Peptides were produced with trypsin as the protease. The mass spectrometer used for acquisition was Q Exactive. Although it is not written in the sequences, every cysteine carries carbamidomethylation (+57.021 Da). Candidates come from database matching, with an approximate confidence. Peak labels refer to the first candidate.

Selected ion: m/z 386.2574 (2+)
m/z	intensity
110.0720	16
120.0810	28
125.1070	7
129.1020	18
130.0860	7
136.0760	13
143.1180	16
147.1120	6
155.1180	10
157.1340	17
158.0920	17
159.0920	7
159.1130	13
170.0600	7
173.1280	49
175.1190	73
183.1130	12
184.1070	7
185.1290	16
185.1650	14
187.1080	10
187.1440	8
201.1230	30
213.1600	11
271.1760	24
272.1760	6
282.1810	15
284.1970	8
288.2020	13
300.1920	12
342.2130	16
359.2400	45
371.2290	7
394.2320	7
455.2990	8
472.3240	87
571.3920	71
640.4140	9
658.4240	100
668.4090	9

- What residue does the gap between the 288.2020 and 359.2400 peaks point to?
  For a gap of 71.0380, the match is alanine (A), with residue mass 71.0371.

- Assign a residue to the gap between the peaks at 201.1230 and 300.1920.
  The gap comes to 99.0690. The residue that fits is valine (V), residue mass 99.0684.

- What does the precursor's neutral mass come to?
  Neutral mass = 2 × (m/z − 1.00728) = 770.500 Da.

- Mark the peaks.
  175.1190 → y1
288.2020 → y2
359.2400 → y3
472.3240 → y4
571.3920 → y5
658.4240 → y6
201.1230 → b2
300.1920 → b3
158.0920 → y1-NH3
271.1760 → y2-NH3
342.2130 → y3-NH3
455.2990 → y4-NH3
640.4140 → y6-H2O
183.1130 → b2-H2O
282.1810 → b3-H2O
173.1280 → a2
157.1340 → LA-CO internal
159.1130 → SV-CO internal
185.1290 → LA internal
185.1650 → VL-CO internal
187.1080 → SV internal
213.1600 → VL internal
284.1970 → VLA internal
371.2290 → SVLA internal

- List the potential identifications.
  {"LSVLALR": "firm"}

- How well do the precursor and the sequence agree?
  Computed m/z 386.2580, giving -1.5 ppm error.

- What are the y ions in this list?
  y1, y2, y3, y4, y5 and y6.

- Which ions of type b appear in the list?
  b2 and b3.

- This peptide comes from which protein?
  OPA3-domain-containing protein (NCU09257, Q7SF53), residues 53 to 59.